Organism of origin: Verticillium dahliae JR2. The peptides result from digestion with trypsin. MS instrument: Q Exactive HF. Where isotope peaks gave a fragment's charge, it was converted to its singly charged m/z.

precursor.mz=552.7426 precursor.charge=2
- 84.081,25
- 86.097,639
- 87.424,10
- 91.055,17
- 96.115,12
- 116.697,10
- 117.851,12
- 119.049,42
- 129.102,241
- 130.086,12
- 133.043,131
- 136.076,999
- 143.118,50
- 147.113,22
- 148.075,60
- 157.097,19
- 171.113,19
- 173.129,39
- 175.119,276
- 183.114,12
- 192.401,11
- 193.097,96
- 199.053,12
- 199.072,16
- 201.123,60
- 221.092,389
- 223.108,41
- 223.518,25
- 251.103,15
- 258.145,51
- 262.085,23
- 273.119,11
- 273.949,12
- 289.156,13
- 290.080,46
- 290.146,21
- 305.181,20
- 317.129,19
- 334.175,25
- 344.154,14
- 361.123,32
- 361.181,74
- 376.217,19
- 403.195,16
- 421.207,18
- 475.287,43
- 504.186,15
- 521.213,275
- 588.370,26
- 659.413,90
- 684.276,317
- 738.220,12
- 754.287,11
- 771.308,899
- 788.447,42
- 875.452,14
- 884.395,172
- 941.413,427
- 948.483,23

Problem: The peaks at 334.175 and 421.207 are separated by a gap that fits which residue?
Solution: Difference 87.032, in line with serine (S) (residue mass 87.032).

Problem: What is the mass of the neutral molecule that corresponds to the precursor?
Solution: Multiplying (m/z − 1.00728) by 2 gives a neutral mass of 1103.471 Da.

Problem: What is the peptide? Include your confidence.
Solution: YGLSYC(+57.02)ADR
Match confidence: 99%

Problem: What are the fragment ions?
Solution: imm(L/I) (86.097); imm(C(cam)) (133.043); imm(Y) (136.076); int. GL-CO (143.118); int. GL (171.113); int. LS-CO (173.129); y1 (175.119); int. LS-H2O (183.114); a2 (193.097); int. LS (201.123); b2 (221.092); int. SY-CO (223.108); int. SY (251.103); int. GLS (258.145); y2-NH3 (273.119); y2 (290.146); b3 (334.175); y3-NH3 (344.154); y3 (361.181); b4-H2O (403.195); b4 (421.207); y4-NH3 (504.186); y4 (521.213); y5 (684.276); y6-NH3 (754.287); y6 (771.308); y7 (884.395); y8 (941.413)

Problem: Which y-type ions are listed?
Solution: y1, y2, y3, y4, y5, y6, y7 and y8.

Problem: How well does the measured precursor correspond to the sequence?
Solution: Taking 552.7426 as the calculated m/z, the error equals 0.0 ppm.